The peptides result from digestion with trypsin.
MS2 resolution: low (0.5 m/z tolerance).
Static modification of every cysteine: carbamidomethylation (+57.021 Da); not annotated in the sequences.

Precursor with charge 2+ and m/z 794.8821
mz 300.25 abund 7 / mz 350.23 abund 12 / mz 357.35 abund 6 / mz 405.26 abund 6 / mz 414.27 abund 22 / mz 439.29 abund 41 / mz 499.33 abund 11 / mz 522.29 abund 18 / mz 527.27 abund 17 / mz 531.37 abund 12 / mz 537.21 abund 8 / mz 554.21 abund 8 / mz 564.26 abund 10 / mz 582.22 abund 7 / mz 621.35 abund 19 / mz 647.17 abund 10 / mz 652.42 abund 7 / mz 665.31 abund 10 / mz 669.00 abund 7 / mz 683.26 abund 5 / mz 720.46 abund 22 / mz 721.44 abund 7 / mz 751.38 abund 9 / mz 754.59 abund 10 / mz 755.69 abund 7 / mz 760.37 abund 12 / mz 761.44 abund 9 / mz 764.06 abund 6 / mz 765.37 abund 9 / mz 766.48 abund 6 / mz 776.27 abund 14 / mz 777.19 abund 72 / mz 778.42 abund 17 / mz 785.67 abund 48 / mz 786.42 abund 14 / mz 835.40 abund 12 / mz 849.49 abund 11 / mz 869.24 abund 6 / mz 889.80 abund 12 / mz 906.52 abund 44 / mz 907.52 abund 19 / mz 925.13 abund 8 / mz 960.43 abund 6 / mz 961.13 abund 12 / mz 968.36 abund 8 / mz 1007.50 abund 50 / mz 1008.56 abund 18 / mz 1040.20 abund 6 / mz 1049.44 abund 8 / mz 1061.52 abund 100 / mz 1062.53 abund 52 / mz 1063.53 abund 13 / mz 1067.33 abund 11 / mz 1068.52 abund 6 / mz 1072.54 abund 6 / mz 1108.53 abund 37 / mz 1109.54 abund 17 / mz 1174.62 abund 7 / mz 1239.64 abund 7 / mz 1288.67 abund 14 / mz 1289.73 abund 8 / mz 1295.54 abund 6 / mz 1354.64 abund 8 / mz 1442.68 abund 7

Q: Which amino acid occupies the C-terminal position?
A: Residue: lysine (K).

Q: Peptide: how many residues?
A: Residues: 14.

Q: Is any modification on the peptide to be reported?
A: None to report.

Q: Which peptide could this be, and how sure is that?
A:
1. FSDMTTGEVVDLFK: 99%

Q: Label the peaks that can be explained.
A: 1007.50 = y9, 785.67 = parent-H2O^2+, 906.52 = y8, 1108.53 = y10, 720.46 = y6, 621.35 = y5, 907.52 = y8 13C, 522.29 = y4, 1008.56 = y9 13C, 1109.54 = y10 13C, 350.23 = b3, 849.49 = y7, 1067.33 = b10, 665.31 = b6-H2O, 564.26 = b5-H2O, 968.36 = b9, 1049.44 = b10-H2O, 1354.64 = y12, 554.21 = a5, 1239.64 = y11, 669.00 = y12-H2O^2+, 582.22 = b5, 1442.68 = b13, 869.24 = b8, 1295.54 = b12, 1068.52 = b10 13C, 683.26 = b6

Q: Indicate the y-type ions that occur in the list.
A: y4, y5, y6, y7, y8, y9, y10, y11 and y12.

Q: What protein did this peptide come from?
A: CABIT domain-containing protein (A0A8W8KSV1), residues 601 to 614 (not unique: other genes encoding it, 2).

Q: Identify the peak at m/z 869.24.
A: At m/z 869.24 the ion is b8, which denotes the first 8 residues (FSDMTTGE), charge 1+.

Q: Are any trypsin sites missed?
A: None were missed.